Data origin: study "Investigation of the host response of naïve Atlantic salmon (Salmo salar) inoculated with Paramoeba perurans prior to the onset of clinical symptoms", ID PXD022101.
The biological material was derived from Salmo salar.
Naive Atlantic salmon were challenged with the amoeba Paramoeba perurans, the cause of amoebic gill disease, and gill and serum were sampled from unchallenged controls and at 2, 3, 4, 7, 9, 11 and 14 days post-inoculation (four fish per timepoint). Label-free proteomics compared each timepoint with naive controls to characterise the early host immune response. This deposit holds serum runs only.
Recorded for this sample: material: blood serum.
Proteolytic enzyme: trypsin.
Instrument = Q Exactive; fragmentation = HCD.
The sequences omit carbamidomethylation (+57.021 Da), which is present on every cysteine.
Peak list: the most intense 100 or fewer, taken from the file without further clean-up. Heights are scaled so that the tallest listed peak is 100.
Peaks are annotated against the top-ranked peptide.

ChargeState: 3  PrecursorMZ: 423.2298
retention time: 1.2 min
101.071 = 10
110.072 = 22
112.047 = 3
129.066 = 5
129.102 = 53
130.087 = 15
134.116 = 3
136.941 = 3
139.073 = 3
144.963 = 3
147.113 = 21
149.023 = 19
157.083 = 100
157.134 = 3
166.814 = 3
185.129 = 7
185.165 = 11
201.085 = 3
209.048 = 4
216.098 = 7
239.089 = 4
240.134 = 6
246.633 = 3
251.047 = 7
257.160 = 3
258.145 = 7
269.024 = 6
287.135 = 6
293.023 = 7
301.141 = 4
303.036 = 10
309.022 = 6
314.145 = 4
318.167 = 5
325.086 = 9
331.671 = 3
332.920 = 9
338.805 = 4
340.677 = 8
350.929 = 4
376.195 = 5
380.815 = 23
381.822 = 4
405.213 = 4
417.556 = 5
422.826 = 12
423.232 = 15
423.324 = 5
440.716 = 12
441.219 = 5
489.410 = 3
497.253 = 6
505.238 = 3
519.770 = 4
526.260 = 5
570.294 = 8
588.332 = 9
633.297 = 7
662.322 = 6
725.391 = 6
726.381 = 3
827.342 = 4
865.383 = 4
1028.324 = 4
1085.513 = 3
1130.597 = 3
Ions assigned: {"147.113": "y1", "588.332": "y5", "725.391": "y6", "519.770": "y9²⁺", "570.294": "y10²⁺", "340.677": "b6²⁺", "376.195": "b7²⁺", "440.716": "b8²⁺", "497.253": "b9²⁺", "129.102": "y1-H2O", "130.087": "y1-NH3", "257.160": "y2-H2O", "258.145": "y2-NH3", "526.260": "b5-NH3", "331.671": "b6-H2O²⁺", "417.556": "precursor-NH3³⁺", "423.232": "precursor³⁺", "287.135": "int(TNA)", "314.145": "int(NAQ)", "101.071": "imm. Q", "110.072": "imm. H", "441.219": "b8²⁺ isotope"}
Leading candidate: KTNAQHAELQK - secure
Mods: none
Monoisotopic mass: 1266.6680 Da
Mass error: -0.4 ppm
Share of listed intensity explained: 40%
Backbone bonds with an ion: 8 of 10
Precursor neutral mass: 1266.668 Da